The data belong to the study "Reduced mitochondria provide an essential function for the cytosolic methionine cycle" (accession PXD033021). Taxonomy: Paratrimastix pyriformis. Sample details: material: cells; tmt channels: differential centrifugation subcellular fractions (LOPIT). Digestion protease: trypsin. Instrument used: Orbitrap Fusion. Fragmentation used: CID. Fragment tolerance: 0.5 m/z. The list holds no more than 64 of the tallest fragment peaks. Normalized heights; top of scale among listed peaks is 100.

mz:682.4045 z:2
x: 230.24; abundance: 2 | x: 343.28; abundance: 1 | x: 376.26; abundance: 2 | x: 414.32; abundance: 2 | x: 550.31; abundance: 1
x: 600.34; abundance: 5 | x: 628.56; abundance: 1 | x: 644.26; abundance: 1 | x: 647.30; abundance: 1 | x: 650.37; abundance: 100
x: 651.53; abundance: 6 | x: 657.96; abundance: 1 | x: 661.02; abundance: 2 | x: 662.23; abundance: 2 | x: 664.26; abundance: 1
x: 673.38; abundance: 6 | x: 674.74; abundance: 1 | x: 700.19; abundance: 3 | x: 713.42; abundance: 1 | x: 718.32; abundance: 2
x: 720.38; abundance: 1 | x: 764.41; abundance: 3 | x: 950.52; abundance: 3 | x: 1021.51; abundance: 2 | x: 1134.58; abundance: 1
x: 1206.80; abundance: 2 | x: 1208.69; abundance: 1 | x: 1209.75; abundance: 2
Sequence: [TMT6plex]-LAADIM[Oxidation]QK[TMT6plex]
Reliability: fairly confident
Formula: C54[13C]8H108N12[15N]2O17S; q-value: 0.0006; From protein: Eukaryotic translation initiation factor 3 subunit E (PAPYR_4895, A0ABQ8UM88); Residues: 203-210; Precursor neutral mass: 1362.794 Da
Peaks accounted for: prec-H2O^2 673.38 | b4 600.34 | y4 764.41 | y6 950.52 | b2 414.32 | y1 376.26 | b1 343.28 | b5 713.42